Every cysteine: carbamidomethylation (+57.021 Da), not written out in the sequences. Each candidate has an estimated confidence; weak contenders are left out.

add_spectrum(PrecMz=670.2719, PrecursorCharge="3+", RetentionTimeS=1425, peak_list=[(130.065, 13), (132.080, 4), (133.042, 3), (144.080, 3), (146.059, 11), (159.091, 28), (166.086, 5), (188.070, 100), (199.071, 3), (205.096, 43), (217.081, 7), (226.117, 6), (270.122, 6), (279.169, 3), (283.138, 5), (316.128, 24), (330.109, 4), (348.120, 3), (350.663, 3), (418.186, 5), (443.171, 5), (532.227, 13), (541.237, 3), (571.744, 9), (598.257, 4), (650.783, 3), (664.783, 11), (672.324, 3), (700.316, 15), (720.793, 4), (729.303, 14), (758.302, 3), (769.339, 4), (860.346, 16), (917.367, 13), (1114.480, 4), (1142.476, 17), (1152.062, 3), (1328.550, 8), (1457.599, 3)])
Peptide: TCRNPACGPQWEMSEW (near certain)
Intensity explained: 63%
Bonds covered: 9 of 15
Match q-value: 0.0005
Protein match: ADAMTS-like protein 2 (Adamtsl2, Q7TSK7)
Species: Mus musculus
Measured neutral mass: 2007.794 Da
Residues the ladder does not order: T1-R3, P5-A6, P9-Q10, M13-E15
Peak assignments:
imm. C(cam) 133.042
imm. W 159.091
internal-SE-H2O 199.071
y1 205.096
internal-SE 217.081
internal-PQ 226.117
internal-NPA 283.138
y2-H2O 316.128
internal-EMS-H2O 330.109
internal-EMS 348.120
b6^2+ 350.663
b3 418.186
internal-NPAC 443.171
b4 532.227
internal-PQWE 541.237
b10^2+ 571.744
b11^2+ 664.783
a6 672.324
b6 700.316
b12-NH3^2+ 720.793
b12^2+ 729.303
b7 860.346
b8 917.367
a10 1114.480
b10 1142.476
b11 1328.550
b12 1457.599

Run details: For digestion, chymotrypsin was used. MS/MS on Q Exactive, fragmentation by HCD.